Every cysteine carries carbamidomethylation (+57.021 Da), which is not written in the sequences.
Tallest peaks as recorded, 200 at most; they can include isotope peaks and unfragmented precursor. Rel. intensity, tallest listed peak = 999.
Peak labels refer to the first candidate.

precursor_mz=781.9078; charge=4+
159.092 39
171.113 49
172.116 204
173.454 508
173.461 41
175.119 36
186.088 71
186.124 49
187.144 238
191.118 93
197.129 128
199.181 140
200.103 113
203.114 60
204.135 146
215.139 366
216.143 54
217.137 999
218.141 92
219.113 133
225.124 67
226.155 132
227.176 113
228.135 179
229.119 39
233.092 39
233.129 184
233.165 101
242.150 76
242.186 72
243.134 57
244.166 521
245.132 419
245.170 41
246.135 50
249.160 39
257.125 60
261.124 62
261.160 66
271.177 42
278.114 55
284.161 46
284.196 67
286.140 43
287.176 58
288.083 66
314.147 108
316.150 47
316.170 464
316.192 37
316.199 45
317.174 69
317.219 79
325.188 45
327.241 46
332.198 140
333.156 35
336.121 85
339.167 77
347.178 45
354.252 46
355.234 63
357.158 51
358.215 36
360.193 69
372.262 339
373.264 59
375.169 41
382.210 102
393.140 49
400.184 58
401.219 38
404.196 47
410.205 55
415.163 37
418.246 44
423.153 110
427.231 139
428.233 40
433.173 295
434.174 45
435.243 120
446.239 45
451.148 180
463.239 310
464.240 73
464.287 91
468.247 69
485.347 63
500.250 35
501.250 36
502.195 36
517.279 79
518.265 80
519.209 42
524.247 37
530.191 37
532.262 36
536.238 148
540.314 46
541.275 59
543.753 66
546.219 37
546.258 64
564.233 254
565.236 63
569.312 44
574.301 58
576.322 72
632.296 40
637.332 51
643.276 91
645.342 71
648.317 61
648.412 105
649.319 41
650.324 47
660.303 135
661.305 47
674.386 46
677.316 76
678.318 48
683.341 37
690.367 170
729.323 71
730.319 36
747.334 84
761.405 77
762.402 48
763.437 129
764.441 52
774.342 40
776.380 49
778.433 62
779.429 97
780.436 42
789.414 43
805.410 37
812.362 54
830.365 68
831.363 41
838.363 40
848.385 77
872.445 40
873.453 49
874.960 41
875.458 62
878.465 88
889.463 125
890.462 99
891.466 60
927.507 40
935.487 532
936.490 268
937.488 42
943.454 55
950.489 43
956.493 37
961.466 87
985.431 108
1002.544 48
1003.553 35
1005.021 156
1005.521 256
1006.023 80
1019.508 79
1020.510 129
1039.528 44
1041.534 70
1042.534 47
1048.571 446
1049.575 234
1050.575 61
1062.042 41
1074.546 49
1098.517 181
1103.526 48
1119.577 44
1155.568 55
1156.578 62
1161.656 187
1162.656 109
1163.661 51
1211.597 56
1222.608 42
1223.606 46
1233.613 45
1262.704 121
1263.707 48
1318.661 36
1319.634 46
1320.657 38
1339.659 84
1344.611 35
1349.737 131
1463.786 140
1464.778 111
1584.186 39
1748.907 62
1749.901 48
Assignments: 171.113 internal IG, 186.088 internal GGA, 187.144 internal TI-CO, 191.118 internal AF-CO, 197.129 internal TI-H2O, 199.181 internal II-CO, 200.103 internal AQ, 215.139 internal TI, 216.143 internal TI M+1, 217.137 a(2)+, 218.141 a(2)+ M+1, 219.113 internal AF, 226.155 y(2)-H2O+, 227.176 internal II, 228.135 internal IN, 229.119 internal DL, 233.129 internal PY-CO, 233.165 internal FI-CO, 242.150 internal QI, 242.186 internal IK, 244.166 y(2)+, 245.132 b(2)+, 245.170 y(2)+ M+1, 246.135 b(2)+ M+1, 257.125 internal GAQ, 261.124 internal PY, 261.160 internal FI, 284.196 internal IIG, 286.140 internal GDL, 288.083 internal GDD, 314.147 internal GGAQ, 316.170 b(3)+, 316.199 y(5)-NH3++, 317.174 b(3)+ M+1, 325.188 internal INP, 332.198 internal IAF, 336.121 internal YGD, 354.252 y(3)-H2O+, 355.234 y(3)-NH3+, 372.262 y(3)+, 373.264 y(3)+ M+1, 375.169 internal NPY, 400.184 internal GDLN, 427.231 internal AQIN, 428.233 internal AQIN M+1, 433.173 internal PYGD, 434.174 internal PYGD M+1, 435.243 a(4)+, 451.148 internal GDDY, 463.239 b(4)+, 464.240 b(4)+ M+1, 468.247 y(8)++, 485.347 y(4)+, 546.258 internal PYGDL, 576.322 b(5)+, 648.412 y(5)+, 660.303 internal PYGDLN, 661.305 internal PYGDLN M+1, 690.367 b(7)+, 761.405 b(8)+, 762.402 b(8)+ M+1, 763.437 y(6)+, 764.441 y(6)+ M+1, 872.445 b(9)-NH3+, 874.960 y(16)++, 875.458 y(16)++ M+1, 878.465 y(7)+, 889.463 b(9)+, 890.462 b(9)+ M+1, 891.466 b(9)+ M+2, 935.487 y(8)+, 936.490 y(8)+ M+1, 937.488 y(8)+ M+2, 956.493 y(17)++, 1002.544 b(10)+, 1003.553 b(10)+ M+1, 1005.021 y(18)++, 1005.521 y(18)++ M+1, 1006.023 y(18)++ M+2, 1048.571 y(9)+, 1049.575 y(9)+ M+1, 1050.575 y(9)+ M+2, 1062.042 y(19)++, 1161.656 y(10)+, 1162.656 y(10)+ M+1, 1163.661 y(10)+ M+2, 1262.704 y(11)+, 1263.707 y(11)+ M+1, 1349.737 y(12)+, 1463.786 y(13)+, 1464.778 y(13)+ M+1, 1748.907 y(16)+, 1749.901 y(16)+ M+1
Proposed peptide: MIAFIGGAQINPYGDLNSTIIGDDYIKPK
Reliability: secure
PTMs: none; Theoretical neutral mass: 3123.5951 Da; Explained intensity: 64%; Cleavages seen: 23 of 28; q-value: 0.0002; Protein: Glutaconate CoA-transferase subunit B (gctB, D5RC24); Organism: Fusobacterium nucleatum; Measured neutral mass: 3123.602 Da; Order not fixed by the main ion series: M1-I2, G14-L16, P28-K29

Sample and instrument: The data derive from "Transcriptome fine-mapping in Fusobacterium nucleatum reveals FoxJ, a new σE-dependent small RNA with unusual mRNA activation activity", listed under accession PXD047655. Taxonomy: Fusobacterium nucleatum subsp. nucleatum ATCC 23726. Recorded for this sample: strain: ATCC 23726; material: cells; genome: NZ_CP028109.1. The proteins had been digested by trypsin. Fragment spectra were generated by HCD and measured on Orbitrap Fusion.